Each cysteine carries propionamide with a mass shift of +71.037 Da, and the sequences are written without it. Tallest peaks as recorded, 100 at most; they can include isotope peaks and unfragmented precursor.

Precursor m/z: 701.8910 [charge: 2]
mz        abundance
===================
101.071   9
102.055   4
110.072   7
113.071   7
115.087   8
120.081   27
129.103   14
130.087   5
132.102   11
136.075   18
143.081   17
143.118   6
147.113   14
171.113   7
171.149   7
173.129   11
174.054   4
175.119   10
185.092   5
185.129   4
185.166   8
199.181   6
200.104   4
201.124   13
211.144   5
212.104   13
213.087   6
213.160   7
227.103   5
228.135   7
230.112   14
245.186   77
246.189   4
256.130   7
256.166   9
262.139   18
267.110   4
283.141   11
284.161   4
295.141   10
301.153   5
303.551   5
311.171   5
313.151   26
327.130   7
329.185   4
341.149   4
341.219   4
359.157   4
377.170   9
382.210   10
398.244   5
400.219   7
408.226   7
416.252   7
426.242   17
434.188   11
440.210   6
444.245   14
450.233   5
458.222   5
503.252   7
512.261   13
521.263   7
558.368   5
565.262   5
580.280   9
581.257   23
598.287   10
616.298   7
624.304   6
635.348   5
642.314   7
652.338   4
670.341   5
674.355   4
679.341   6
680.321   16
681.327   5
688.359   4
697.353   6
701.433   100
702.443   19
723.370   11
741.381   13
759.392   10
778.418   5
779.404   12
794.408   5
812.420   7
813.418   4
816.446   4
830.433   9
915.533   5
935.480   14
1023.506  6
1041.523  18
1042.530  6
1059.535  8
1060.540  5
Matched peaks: immonium Q at 101.071, immonium E at 102.055, a(2) at 115.087, y(1) at 132.102, b(2) at 143.081, b(3)-H2O at 212.104, b(3) at 230.112, y(2) at 245.186, y(2) isotope at 246.189, int(AQT-H2O) at 283.141, int(AQT) at 301.153, b(4)-H2O at 313.151, int(VAQT) at 400.219, a(5) at 416.252, b(5)-H2O at 426.242, b(5) at 444.245, b(7)-H2O at 642.314, b(8)-H2O at 741.381, b(8) at 759.392, b(9)-H2O at 812.420, b(9)-H2O isotope at 813.418, b(9) at 830.433, b(11)-H2O at 1041.523, b(11)-H2O isotope at 1042.530, b(11) at 1059.535, b(11) isotope at 1060.540
Rank 1: AASTISEVAQTVLL (prob. 99%)
Modified residues: none | Calculated monoisotopic mass: 1401.7715 Da | Explained intensity: 33% | Bond coverage: 8 of 13 | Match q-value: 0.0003 | Protein match: Serine palmitoyltransferase 1 (SPTLC1, Q3MHG1) | Position in protein: 460-473 | Species: Bos taurus | Stretches of unproven order: T4-I5, S6-V8, Q10-T11

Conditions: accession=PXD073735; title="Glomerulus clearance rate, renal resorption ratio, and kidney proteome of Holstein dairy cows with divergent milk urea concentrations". Source species: Bos taurus. Experimental condition: strain: German Holstein; material: kidney cortex and medulla; medium: total mixed ration, 15% crude protein. Digested with trypsin. Instrument used: Q Exactive HF.